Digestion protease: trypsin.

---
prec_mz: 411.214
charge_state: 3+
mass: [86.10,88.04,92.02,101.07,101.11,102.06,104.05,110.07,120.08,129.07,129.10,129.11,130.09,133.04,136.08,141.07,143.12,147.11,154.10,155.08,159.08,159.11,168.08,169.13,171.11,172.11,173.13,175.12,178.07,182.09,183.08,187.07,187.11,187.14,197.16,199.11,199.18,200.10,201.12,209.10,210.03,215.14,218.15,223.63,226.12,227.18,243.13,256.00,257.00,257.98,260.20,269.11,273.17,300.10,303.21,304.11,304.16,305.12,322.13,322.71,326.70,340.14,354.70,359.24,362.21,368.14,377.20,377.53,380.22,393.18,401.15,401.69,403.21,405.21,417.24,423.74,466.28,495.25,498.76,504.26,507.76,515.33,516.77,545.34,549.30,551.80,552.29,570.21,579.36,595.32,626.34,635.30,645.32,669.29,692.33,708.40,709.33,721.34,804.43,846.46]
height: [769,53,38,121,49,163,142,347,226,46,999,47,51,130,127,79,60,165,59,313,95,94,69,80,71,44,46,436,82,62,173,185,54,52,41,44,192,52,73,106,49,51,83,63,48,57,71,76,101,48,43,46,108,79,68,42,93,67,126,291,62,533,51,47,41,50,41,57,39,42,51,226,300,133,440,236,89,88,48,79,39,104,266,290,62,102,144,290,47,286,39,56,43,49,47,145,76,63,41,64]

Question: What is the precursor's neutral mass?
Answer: The m/z less the proton mass (1.00728), all multiplied by 3, is 1230.620 Da.

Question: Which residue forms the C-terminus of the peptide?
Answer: R (arginine).

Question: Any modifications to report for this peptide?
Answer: No, nothing to report.

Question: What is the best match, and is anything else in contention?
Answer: QAGESDVKIER (secure, 99%)

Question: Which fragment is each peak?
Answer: immonium L/I 86.10, y3 417.24, y1 175.12, y5(2+) 322.71, y4 545.34, b6-H2O 570.21, y9(2+) 516.77, y7(2+) 423.74, b2-NH3 183.08, immonium E 102.06, y10(2+) 552.29, parent-H2O(3+) 405.21, a1 101.07, y4(2+) 273.17, y2 304.16, y7 846.46, b2-H2O 182.09, immonium D 88.04, b2 200.10, b7-H2O 669.29, immonium K 101.11, immonium R 129.11, a2 172.11, y9-H2O(2+) 507.76, y6(2+) 380.22

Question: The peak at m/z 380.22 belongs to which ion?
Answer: That peak, m/z 380.22, is y6(2+): the last 6 residues (DVKIER), charge 2+.